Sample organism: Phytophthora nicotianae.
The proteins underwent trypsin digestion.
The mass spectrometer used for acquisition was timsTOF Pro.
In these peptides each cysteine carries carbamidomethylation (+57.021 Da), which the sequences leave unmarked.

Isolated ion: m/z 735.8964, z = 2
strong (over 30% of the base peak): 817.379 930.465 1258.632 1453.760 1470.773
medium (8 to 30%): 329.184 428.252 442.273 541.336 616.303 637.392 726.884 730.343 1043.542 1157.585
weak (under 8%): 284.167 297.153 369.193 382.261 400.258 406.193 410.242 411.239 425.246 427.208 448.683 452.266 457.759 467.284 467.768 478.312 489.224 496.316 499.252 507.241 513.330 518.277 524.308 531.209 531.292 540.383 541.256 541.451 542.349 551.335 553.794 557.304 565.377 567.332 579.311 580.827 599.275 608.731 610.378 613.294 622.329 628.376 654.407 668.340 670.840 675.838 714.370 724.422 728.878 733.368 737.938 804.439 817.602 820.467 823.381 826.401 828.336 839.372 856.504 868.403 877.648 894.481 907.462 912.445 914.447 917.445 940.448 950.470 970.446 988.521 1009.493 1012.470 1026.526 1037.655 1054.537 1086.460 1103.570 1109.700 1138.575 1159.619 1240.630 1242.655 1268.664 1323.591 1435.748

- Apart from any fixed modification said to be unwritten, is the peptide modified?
  No.

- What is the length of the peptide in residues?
  A total of 13 residues.

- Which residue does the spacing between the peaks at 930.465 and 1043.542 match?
  The residue matching the gap of 113.077 is leucine or isoleucine (L/I), residue mass 113.084.

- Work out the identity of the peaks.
  616.303  y5+
730.343  y6+ +N
817.379  y7+ +S
930.465  y8+ +L
1043.542  y9+ +I
1157.585  y10+ +N
1258.632  y11+ +T
428.252  b4+
541.336  b5+ +I
599.275  y5-NH3+
912.445  y8-H2O+
1026.526  y9-NH3+
1240.630  y11-H2O+
670.840  y12-NH3++
410.242  b4-H2O+
524.308  b5-NH3+
637.392  b6-NH3+
724.422  b7-NH3+
400.258  a4+
726.884  p-H2O++
329.184  int(TNI)

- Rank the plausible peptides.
  IVTNILSNPENEK - 99%

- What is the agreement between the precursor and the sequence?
  m/z (calc) = 735.8936; error = +3.9 ppm.

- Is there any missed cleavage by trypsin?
  There are none.

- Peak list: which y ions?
  y5, y6, y7, y8, y9, y10 and y11.

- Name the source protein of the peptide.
  UBX domain-containing protein (L914_06548, W2NKN1), residues 263 to 275 (shared; other genes: 3).